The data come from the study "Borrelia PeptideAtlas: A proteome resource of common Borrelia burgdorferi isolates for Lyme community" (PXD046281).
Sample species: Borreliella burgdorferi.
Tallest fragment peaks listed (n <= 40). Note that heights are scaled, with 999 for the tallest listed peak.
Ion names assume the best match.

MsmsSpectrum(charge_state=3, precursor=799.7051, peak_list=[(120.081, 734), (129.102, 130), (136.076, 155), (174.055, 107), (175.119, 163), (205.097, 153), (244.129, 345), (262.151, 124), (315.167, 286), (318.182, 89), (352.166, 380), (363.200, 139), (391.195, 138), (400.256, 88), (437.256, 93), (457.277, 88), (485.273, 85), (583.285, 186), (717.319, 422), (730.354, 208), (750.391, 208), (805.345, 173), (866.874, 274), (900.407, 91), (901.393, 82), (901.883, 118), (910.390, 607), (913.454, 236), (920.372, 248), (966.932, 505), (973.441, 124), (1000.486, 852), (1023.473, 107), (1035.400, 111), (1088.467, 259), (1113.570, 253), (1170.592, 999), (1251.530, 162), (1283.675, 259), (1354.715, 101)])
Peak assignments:
175.119  y1 +R
262.151  y2 +S
391.195  y3 +E
805.345  y7
920.372  y8 +D
1035.400  y9 +N[Deamidated]
717.319  y12++ +IRE
866.874  y15++ +PSD
910.390  y16++ +S
966.932  y17++ +I
1023.473  y18++ +L
205.097  b2 +FG
352.166  b3 +F
901.393  y16-H2O++
901.883  y16-NH3++
318.182  int. GFL
120.081  Imm-F
What it could be:
- FGFLISPSDIREN[Deamidated]DNANDESR (secure, 99%)
Elemental formula: C101H153N29O39
Theoretical neutral mass: 2396.0880 Da
Bonds covered: 12 of 20
Precursor neutral mass: 2396.093 Da